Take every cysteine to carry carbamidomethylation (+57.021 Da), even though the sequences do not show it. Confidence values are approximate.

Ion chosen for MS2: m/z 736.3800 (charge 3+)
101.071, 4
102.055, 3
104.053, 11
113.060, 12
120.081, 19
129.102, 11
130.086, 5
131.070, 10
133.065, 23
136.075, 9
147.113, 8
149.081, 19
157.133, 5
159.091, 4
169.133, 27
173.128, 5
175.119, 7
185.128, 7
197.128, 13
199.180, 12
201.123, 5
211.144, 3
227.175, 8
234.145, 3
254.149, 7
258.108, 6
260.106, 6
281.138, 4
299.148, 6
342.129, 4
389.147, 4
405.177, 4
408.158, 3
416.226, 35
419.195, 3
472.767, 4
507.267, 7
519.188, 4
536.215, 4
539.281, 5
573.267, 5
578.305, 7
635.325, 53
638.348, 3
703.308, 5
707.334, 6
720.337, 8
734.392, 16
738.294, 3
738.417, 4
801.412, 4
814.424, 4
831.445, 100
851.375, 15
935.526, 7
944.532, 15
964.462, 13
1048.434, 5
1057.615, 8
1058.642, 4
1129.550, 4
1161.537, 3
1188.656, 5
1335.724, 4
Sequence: GNKLAMQEFMILPVGAANFR
Probability: 90%
Modified residues: none | Molecular formula: C99H159N27O26S2 | Calculated mass: 2206.1391 Da | Intensity explained: 64% | Protein: Alpha-enolase (ENO1, P06733) | Position in protein: 160-179 | Taxon: Homo sapiens | Measured neutral mass: 2206.118 Da
Peak labels:
  101.07 Imm-Q
  102.06 Imm-E
  104.05 Imm-M
  120.08 Imm-F
  157.13 internal LA-CO
  169.13 internal PV-CO
  175.12 y1
  185.13 internal LA
  197.13 internal PV
  199.18 internal IL-CO
  211.14 internal LP
  227.18 internal IL
  254.15 internal PVG
  258.11 internal QE
  260.11 internal MQ
  389.15 internal MQE
  405.18 internal QEF
  408.16 internal EFM
  416.23 y8++
  472.77 y9++
  507.27 y4
  536.22 internal MQEF
  578.31 y5
  635.33 y6
  734.39 y7
  814.42 y8-NH3
  831.45 y8
  944.53 y9
  1057.62 y10
  1188.66 y11
  1335.72 y12

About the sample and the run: Organism of origin: Homo sapiens. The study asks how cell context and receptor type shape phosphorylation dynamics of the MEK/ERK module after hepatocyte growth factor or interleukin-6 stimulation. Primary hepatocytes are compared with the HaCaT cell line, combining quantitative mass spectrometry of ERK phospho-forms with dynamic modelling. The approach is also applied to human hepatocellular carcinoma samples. The data were collected using HCD fragmentation.